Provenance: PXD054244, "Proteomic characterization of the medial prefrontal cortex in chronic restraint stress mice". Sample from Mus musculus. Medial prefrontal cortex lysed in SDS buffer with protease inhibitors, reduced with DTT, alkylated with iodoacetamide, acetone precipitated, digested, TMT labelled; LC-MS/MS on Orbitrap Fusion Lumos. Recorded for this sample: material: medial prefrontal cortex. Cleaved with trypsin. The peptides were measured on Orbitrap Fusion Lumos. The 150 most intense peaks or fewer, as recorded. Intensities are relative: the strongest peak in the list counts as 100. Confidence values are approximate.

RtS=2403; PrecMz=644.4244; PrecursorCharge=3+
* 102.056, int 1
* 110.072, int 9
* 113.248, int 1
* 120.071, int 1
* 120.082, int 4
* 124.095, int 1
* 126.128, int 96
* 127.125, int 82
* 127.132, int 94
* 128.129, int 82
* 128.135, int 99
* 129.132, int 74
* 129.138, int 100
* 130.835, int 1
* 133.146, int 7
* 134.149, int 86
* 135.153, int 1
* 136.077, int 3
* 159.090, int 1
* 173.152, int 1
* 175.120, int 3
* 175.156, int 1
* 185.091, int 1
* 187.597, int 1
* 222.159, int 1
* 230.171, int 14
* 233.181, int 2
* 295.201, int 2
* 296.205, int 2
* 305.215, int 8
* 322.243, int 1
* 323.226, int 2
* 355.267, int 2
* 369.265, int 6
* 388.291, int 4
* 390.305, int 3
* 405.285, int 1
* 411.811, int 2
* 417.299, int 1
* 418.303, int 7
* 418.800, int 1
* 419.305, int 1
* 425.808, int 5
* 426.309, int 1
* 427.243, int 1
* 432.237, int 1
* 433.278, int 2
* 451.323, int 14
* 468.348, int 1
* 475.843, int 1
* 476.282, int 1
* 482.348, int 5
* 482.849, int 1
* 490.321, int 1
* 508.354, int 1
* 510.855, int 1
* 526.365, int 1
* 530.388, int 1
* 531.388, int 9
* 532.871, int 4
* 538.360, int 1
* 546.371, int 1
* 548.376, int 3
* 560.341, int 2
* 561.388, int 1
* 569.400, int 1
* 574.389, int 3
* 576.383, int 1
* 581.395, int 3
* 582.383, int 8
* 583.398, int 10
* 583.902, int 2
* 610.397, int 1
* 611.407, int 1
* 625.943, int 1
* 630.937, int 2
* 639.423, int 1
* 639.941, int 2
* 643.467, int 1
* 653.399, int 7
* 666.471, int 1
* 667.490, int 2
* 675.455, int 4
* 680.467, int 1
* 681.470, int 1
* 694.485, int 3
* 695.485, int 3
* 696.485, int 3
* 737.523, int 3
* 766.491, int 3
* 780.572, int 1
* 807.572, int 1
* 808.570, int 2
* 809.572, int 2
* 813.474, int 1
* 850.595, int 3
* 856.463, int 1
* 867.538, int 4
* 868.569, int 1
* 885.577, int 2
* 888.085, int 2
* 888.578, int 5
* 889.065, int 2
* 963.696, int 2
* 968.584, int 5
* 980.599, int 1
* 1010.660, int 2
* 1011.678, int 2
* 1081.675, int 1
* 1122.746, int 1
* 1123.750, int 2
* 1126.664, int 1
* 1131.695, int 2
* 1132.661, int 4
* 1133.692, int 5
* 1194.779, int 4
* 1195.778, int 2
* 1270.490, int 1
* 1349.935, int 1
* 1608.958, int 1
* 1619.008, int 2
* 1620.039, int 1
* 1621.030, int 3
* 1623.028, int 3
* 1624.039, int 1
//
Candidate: [+304.2071]-K[+304.2071]IITTLAMK[+304.2071] - firm, 99%
PTMs: a TMTpro tag on the N-terminus, a TMTpro tag on K1 and a TMTpro tag on K9; Molecular formula: C70[13C]21H162N14[15N]6O21S; Calculated mass: 1930.2471 Da; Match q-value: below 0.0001; Taxon: Mus musculus; Precursor neutral mass: 1930.251 Da
Ions assigned:
  451.323 y1
  653.399 y3
  766.491 y4
  867.538 y5
  968.584 y6
  1081.675 y7
  737.523 b1
  369.265 b1++
  850.595 b2
  425.808 b2++
  963.696 b3
  482.348 b3++
  532.871 b4++
  583.398 b5++
  639.941 b6++
  675.455 b7++
  476.282 y6-NH3++
  417.299 b2-NH3++
  574.389 b5-H2O++
  630.937 b6-H2O++
  305.215 cleaved tag
  126.128 reporter
  127.125 reporter
  127.132 reporter
  128.129 reporter
  128.135 reporter
  129.132 reporter
  129.138 reporter
  133.146 reporter
  134.149 reporter
  135.153 reporter
  426.309 b2++ 13C
  482.849 b3++ 13C
  583.902 b5++ 13C